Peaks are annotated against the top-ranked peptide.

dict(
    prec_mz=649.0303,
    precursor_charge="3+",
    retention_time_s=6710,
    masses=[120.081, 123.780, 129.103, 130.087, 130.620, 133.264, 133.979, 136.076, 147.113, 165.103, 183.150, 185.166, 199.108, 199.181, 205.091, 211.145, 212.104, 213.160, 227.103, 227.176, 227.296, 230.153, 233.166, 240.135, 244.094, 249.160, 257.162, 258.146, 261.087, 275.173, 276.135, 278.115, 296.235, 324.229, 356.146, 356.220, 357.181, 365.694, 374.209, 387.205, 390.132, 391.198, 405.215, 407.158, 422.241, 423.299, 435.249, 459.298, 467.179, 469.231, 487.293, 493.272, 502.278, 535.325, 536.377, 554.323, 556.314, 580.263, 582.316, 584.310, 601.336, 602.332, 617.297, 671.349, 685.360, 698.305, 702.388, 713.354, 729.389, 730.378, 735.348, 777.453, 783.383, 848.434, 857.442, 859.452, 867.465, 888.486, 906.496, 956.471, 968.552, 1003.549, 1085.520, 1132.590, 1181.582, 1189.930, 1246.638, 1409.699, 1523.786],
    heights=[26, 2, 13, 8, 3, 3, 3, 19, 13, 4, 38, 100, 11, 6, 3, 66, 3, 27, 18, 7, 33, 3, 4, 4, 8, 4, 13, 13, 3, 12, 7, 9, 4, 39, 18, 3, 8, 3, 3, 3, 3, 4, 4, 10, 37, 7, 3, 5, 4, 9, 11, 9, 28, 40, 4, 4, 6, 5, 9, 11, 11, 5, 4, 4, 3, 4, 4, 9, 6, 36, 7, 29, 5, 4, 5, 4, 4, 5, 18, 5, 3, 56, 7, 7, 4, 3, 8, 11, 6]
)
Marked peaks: y1 +K (147.113); y2 +Q (275.173); y3 +F (422.241); y4 +L (535.325); y6 +EI (777.453); y7 +E (906.496); y8 +P (1003.549); y8++ (502.278); y9 +E (1132.590); y10 +N (1246.638); y11 +Y (1409.699); b2 +VI (213.160); b4 +PL (423.299); b5 +I (536.377); y1-H2O (129.103); y1-NH3 (130.087); y2-H2O (257.162); y2-NH3 (258.146); y3-NH3 (405.215); y7-H2O (888.486); y8-H2O++ (493.272); a2 (185.166); int IP-CO (183.150); int EP-CO (199.108); int LI-CO (199.181); int IP (211.145); int EP (227.103); int LI (227.176); int NE (244.094); int FQ (276.135); int YN (278.115); int IPL (324.229); int EPE (356.146); int EIL (356.220); int IYN (391.198); int YNE (407.158); int PEEI (469.231); int PLIY (487.293); int PEEIL (582.316); int PLIYN (601.336); int PEEILF (729.389); int PLIYNE (730.378); immonium F (120.081); immonium Y (136.076)
Best candidate: VIPLIYNEPEEILFQK, probability 99%
PTMs: none
Formula: C93H145N19O26
Calculated monoisotopic mass: 1944.0608 Da
Precursor error: +4.2 ppm
Intensity explained: 79%
Bond coverage: 12 of 15
Neutral mass: 1944.069 Da
Residues whose order the peaks leave open: V1-I2, P3-L4, E11-I12

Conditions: The sample originates from Arabidopsis thaliana. Sample conditions: strain: Col-0; material: seedlings, 7-day-old; extract: streptavidin pull-down of biotinylated proteins, on-bead trypsin digest. Proteolytic enzyme: trypsin. These are HCD spectra acquired on Orbitrap Exploris 480.